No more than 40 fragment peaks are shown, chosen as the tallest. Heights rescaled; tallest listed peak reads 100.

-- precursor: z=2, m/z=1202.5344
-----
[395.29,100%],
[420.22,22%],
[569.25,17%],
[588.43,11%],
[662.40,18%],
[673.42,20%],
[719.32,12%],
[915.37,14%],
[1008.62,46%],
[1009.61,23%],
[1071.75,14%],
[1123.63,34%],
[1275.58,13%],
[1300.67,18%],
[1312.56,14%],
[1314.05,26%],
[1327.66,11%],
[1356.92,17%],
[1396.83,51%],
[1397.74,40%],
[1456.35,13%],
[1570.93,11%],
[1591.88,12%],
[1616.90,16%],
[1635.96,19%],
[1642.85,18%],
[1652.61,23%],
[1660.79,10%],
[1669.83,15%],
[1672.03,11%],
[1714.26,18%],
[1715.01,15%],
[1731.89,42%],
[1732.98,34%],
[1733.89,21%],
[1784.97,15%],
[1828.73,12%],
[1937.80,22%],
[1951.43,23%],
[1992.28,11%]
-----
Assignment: [iTRAQ8plex]-DAEDAVYGRDGYDYDGYR
P(correct): 0.90
Elemental formula: C97[13C]7H146N27[15N]O38; Theoretical neutral mass: 2403.0558 Da; Matched intensity: 54%; Protein: Serine/arginine-rich splicing factor 1 (Srsf1, A0A8I6GMR8); Position in protein: 66-83; Measured neutral mass: 2403.054 Da
Ions assigned: 395.29 (y3), 420.22 (b1), 673.42 (y5), 1008.62 (y8), 1009.61 (y8 M+1), 1123.63 (y9), 1396.83 (b10), 1397.74 (b10 M+1), 1616.90 (b12), 1669.83 (y14), 1715.01 (b13-17), 1731.89 (b13), 1732.98 (b13 M+1), 1784.97 (y15)

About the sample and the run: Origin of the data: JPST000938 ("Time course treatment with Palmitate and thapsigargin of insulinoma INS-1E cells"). Derived from Rattus rattus. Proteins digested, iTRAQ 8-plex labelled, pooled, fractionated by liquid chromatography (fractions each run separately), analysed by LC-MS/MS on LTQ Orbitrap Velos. The digestion used trypsin. Run on LTQ Orbitrap Velos, fragmented with CID. Low-resolution MS/MS; allow 0.5 m/z on fragment masses.